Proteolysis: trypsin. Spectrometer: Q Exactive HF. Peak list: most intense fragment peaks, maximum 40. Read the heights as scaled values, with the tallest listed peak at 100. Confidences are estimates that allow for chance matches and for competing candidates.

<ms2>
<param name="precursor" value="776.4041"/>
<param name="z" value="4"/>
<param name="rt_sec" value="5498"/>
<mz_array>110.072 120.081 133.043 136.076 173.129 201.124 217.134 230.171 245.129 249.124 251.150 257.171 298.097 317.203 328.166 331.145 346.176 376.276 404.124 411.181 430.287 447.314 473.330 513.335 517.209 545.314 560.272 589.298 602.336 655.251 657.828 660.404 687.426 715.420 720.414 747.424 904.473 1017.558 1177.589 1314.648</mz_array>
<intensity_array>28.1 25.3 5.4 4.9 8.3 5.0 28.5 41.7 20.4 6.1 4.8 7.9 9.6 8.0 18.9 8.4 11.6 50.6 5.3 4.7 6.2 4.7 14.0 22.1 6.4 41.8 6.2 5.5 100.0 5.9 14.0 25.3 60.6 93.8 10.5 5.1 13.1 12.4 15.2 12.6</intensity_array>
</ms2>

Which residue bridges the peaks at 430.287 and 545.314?
Spacing 115.027 -> aspartate (D), residue mass 115.027.

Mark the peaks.
y1 +K[TMT6plex] 376.276, y2 +H 513.335, y2^2+ 257.171, y3 +F 660.404, y5 +ED 904.473, y6 +I 1017.558, y7 +C[Carbamidomethyl] 1177.589, y7^2+ 589.298, y8 +H 1314.648, y8^2+ 657.828, b1 +[TMT6plex]-S 317.203, b2 +L 430.287, b3 +D 545.314, b4 +G 602.336, b5 +I 715.420, a5 687.426, internal-TV-28 173.129, internal-TV 201.124, internal-PF-28 217.134, internal-PF 245.129, internal-FT 249.124, internal-IH 251.150, internal-HC[Carbamidomethyl] 298.097, internal-PFT-18 328.166, internal-C[Carbamidomethyl]GL 331.145, internal-PFT 346.176, internal-DAC[Carbamidomethyl]G 404.124, internal-IHC[Carbamidomethyl] 411.181, internal-PFTVD 560.272, H immonium 110.072, F immonium 120.081, C(cam) immonium 133.043, cleaved tag 230.171

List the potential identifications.
[TMT6plex]-SLDGIPFTVDAC[Carbamidomethyl]GLIHC[Carbamidomethyl]IEDFHK[TMT6plex] (99%)

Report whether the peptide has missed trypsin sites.
There are none.

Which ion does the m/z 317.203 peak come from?
The identity of the m/z 317.203 peak is b1: the first residue (S), charge 1+.

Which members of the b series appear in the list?
b1, b2, b3, b4 and b5.